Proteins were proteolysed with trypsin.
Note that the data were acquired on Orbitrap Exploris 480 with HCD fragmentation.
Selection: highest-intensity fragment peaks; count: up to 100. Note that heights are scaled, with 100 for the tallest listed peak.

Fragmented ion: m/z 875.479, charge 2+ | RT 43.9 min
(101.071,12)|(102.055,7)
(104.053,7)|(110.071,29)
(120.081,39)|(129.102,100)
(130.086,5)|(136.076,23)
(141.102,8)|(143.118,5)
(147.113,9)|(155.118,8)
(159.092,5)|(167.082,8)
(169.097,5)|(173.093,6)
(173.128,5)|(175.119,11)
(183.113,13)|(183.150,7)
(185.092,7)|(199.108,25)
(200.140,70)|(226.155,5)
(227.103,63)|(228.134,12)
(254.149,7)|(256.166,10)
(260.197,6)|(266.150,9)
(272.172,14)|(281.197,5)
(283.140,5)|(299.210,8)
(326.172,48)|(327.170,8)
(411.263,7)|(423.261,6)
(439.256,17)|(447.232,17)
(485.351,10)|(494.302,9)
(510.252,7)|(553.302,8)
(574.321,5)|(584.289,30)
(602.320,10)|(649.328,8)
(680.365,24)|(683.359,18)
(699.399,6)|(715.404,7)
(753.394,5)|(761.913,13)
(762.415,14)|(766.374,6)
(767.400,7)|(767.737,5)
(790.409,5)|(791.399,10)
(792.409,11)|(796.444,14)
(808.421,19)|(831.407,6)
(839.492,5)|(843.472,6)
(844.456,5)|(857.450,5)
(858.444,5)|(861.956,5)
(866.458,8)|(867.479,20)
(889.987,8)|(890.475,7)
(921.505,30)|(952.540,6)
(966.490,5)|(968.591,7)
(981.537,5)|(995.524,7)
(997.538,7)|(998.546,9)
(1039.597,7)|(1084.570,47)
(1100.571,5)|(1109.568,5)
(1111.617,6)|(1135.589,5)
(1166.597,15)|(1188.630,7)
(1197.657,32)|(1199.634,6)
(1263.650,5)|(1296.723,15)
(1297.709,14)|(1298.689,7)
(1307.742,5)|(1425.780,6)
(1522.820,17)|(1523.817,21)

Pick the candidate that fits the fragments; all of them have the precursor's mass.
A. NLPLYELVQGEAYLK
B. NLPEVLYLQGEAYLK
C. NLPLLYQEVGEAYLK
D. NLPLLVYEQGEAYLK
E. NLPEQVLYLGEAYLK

The answer is NLPEVLYLQGEAYLK, option B. Totals of matched b and y ions: 11 for A, 15 for B, 9 for C, 10 for D and 10 for E.

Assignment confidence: secure, 99%
Interpreted peaks: 101.071 is imm Q; 102.055 is imm E; 129.102 is y1-H2O; 130.086 is y1-NH3; 136.076 is imm Y; 147.113 is y1; 200.140 is a2; 228.134 is b2; 260.197 is y2; 326.172 is int. PEV; 423.261 is y3; 439.256 is int. LPEV; 494.302 is y4; 553.302 is b5; 602.320 is int. PEVLY; 680.365 is y6; 715.404 is int. PEVLYL; 753.394 is y13-NH3++; 761.913 is y13++; 762.415 is y13++ isotope; 790.409 is y7-H2O; 791.399 is y7-NH3; 808.421 is y7; 921.505 is y8; 1084.570 is y9; 1197.657 is y10; 1296.723 is y11; 1425.780 is y12; 1522.820 is y13; 1523.817 is y13 isotope